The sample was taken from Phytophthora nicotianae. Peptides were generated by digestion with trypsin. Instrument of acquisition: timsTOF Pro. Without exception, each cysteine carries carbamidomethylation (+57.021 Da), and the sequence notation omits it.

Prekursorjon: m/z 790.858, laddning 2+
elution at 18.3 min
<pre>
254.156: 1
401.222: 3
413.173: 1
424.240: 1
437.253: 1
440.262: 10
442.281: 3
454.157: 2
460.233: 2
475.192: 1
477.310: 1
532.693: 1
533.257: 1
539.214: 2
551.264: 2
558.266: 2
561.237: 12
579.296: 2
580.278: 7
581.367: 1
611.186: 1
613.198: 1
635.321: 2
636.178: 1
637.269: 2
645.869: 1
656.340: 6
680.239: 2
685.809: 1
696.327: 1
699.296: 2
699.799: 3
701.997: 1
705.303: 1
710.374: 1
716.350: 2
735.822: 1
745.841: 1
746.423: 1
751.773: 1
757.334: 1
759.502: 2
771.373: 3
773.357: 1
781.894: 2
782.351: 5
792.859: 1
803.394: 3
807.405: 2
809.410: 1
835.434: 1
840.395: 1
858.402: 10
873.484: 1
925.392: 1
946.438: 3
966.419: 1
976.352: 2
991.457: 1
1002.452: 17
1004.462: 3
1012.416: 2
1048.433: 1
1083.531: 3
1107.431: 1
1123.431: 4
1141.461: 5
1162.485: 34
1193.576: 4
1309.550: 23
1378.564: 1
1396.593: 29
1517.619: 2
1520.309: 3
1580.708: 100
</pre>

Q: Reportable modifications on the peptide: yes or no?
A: No, none.

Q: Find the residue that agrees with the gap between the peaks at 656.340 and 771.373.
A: The peaks are 115.033 apart, matching aspartate (D) with residue mass 115.027.

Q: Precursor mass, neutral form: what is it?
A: Result 1579.701 Da; calc: (m/z − 1.00728) × 2.

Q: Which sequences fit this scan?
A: {"ALSFCGSSDSEPAPR": 0.99}

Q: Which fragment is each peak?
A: 440.26 -> y4, 656.34 -> y6 +SE, 771.37 -> y7 +D, 858.40 -> y8 +S, 1002.45 -> y10 +GS, 1162.49 -> y11 +C, 1396.59 -> y13 +SF, 925.39 -> b9, 1012.42 -> b10 +S, 1141.46 -> b11 +E, 1309.55 -> b13 +PA, 840.40 -> y8-H2O, 1378.56 -> y13-H2O, 254.16 -> b3-H2O, 401.22 -> b4-H2O, 705.30 -> b7-H2O, 1123.43 -> b11-H2O, 782.35 -> precursor-NH3²⁺, 1580.71 -> precursor

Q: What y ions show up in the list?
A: y4, y6, y7, y8, y10, y11 and y13.

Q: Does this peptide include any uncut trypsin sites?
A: No, none.